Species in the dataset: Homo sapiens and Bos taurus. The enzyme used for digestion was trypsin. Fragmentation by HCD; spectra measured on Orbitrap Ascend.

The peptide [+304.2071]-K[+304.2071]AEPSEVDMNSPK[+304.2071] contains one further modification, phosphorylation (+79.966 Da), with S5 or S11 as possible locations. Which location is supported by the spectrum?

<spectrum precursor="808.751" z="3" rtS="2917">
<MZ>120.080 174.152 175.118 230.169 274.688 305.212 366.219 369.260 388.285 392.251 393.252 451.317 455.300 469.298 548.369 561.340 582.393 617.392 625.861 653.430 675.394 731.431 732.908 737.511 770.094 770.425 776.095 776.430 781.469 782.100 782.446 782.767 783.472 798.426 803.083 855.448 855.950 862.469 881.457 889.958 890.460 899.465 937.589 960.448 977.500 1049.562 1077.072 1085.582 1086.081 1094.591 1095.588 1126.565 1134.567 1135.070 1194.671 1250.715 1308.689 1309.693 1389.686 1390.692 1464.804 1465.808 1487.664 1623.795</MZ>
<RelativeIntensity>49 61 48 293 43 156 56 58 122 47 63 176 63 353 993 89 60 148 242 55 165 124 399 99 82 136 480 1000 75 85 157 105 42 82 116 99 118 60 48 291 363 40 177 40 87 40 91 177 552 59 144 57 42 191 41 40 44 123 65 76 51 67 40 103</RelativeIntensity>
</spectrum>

When tested against b6++ at 625.861, b7++ at 675.394 and b8++ at 732.908, the placement at S11 holds and the placement at S5 does not. It sits on S11: [+304.2071]-K[+304.2071]AEPSEVDMNS[+79.9663]PK[+304.2071].

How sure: 99%
Peak annotations:
m/z 776.430: prec-H3PO4+++ 13C
m/z 548.369: y2
m/z 776.095: prec-H3PO4+++
m/z 732.908: b8++
m/z 890.460: b11-H3PO4++ 13C
m/z 469.298: b3++
m/z 889.958: b11-H3PO4++
m/z 625.861: b6++
m/z 937.589: b3
m/z 451.317: y1
m/z 675.394: b7++
m/z 305.212: whole tag
m/z 617.392: y3-H3PO4
m/z 731.431: y4-H3PO4
m/z 855.950: b10++ 13C
m/z 803.083: prec-NH3+++
m/z 737.511: b1
m/z 855.448: b10++
m/z 561.340: b5++
m/z 977.500: y6-H3PO4
m/z 798.426: b9++
m/z 1390.692: y10-H3PO4 13C
m/z 1465.808: b8 13C
m/z 1389.686: y10-H3PO4
m/z 862.469: y5-H3PO4
m/z 369.260: b1++
m/z 366.219: y4-H3PO4++
m/z 1464.804: b8
m/z 274.688: y2++
m/z 1250.715: b6
m/z 960.448: y5
m/z 1487.664: y10